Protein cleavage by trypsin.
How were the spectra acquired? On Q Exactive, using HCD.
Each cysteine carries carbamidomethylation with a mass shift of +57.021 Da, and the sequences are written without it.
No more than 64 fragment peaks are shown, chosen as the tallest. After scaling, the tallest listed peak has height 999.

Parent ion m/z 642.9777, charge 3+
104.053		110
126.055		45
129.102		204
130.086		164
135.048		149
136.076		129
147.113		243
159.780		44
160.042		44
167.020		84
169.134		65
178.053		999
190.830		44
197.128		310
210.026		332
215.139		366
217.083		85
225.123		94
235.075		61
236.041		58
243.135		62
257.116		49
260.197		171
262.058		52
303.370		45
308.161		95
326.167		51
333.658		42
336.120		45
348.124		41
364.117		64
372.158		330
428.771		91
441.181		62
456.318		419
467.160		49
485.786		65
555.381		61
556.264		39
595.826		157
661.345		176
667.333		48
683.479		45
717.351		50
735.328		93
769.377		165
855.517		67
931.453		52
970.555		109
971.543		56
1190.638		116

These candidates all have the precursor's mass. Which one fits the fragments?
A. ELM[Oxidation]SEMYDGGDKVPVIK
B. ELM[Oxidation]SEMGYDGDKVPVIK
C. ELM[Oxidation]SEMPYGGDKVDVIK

ELM[Oxidation]SEMGYDGDKVPVIK, labeled B. For the b and y ions, the match counts are 11 for A, 13 for B and 7 for C.

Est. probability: 99%
Ions assigned: Imm-M at 104.053, y1-H2O at 129.102, y1-NH3 at 130.086, Imm-Y at 136.076, y1 at 147.113, int VP-CO at 169.134, int VP at 197.128, a2 at 215.139, int SE at 217.083, b2-H2O at 225.123, int M[Oxidation]S at 235.075, b2 at 243.135, y2 at 260.197, int GYD at 336.120, int SEM at 348.124, int M[Oxidation]SE at 364.117, b3-H2O at 372.158, y4 at 456.318, int MGYD at 467.160, y9^2 at 485.786, y5 at 555.381, y11^2 at 595.826, y12^2 at 661.345, y6 at 683.479, y13-NH3^2 at 717.351, y14^2 at 769.377, y8 at 855.517, y9 at 970.555, y11 at 1190.638